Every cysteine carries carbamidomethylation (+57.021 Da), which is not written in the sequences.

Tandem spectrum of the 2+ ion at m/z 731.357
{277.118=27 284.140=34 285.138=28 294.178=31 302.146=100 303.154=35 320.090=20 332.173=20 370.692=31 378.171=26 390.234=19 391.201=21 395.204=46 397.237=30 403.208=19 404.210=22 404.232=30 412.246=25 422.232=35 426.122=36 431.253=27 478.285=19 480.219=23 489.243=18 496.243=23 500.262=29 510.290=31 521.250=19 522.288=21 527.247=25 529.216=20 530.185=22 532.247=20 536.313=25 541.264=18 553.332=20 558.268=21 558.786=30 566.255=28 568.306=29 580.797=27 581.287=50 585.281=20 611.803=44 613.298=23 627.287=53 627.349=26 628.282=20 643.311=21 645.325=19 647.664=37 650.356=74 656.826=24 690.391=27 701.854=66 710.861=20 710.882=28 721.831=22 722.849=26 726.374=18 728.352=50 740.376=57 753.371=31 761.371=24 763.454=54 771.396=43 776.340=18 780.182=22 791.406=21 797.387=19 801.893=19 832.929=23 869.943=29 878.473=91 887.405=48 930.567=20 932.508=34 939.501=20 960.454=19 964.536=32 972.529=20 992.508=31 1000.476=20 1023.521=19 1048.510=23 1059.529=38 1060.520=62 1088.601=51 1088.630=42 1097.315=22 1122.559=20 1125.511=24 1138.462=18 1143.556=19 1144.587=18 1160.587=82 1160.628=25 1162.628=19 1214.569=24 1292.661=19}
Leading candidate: HFAGDVLGYVTPW
Certainty: 0.99
Chemical formula: C71H96N16O18
Theoretical neutral mass: 1460.7089 Da
Share of listed intensity explained: 17%
Bond coverage: 7 of 12
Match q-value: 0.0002
Source protein: Chitinase domain-containing protein 1 (CHID1, Q9BWS9)
Observed mass: 1460.699 Da
Cleavage: one end was not made by the enzyme
Order not fixed by the main ion series: H1-F2, A3-V6, P12-W13
Identified fragments:
284.140	y2-H2O+
285.138	b2+
302.146	y2+
370.692	b7++
580.797	b11++
627.287	b6+
722.849	parent-NH3++
740.376	b7+
797.387	b8+
960.454	b9+
1059.529	b10+
1160.587	b11+

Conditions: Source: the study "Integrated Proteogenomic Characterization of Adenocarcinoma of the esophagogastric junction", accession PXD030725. Origin (species): Homo sapiens. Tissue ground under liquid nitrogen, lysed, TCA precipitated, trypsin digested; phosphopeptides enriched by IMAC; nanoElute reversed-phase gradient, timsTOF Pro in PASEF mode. Recorded for this sample: material: esophagogastric junction tissue. Cleaved with trypsin.